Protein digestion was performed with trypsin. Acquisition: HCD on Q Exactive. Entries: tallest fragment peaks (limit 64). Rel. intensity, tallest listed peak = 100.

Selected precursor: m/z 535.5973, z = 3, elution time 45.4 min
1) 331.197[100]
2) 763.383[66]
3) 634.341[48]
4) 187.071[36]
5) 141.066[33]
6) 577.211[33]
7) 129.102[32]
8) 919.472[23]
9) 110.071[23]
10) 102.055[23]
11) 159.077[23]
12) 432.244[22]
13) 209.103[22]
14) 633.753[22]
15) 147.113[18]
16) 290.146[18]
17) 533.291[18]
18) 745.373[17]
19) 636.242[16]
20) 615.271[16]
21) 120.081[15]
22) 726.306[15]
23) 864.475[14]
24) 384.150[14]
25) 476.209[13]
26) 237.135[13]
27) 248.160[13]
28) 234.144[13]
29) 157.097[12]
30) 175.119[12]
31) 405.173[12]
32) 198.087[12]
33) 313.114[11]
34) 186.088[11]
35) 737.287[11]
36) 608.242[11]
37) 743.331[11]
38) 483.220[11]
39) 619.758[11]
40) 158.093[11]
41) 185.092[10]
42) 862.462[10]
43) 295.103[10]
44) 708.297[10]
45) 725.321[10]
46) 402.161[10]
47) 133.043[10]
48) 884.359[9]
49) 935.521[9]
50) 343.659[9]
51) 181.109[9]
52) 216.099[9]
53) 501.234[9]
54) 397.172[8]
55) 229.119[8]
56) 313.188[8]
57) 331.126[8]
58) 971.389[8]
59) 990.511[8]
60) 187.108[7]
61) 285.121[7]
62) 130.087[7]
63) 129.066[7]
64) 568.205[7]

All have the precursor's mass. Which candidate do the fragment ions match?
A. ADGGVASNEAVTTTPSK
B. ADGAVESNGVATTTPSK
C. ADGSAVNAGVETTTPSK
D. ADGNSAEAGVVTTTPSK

Choose C, ADGSAVNAGVETTTPSK.

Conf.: very strong
Ion assignments: Imm-E (102.055); int AG (129.066); y1-H2O (129.102); y1-NH3 (130.087); y1 (147.113); y3-H2O(2+) (157.097); int NA-CO (158.093); a2 (159.077); int PS (185.092); int NA (186.088); b2 (187.071); a3 (216.099); int VE (229.119); y2 (234.144); b4-H2O (313.114); y3-H2O (313.188); b4 (331.126); y3 (331.197); b5-H2O (384.150); b5 (402.161); y4 (432.244); b6-H2O (483.220); b6 (501.234); y5 (533.291); b7 (615.271); y6 (634.341); b9-H2O (725.321); b9-NH3 (726.306); b9 (743.331); y7-H2O (745.373); y7 (763.383); y9 (919.472); y10 (990.511)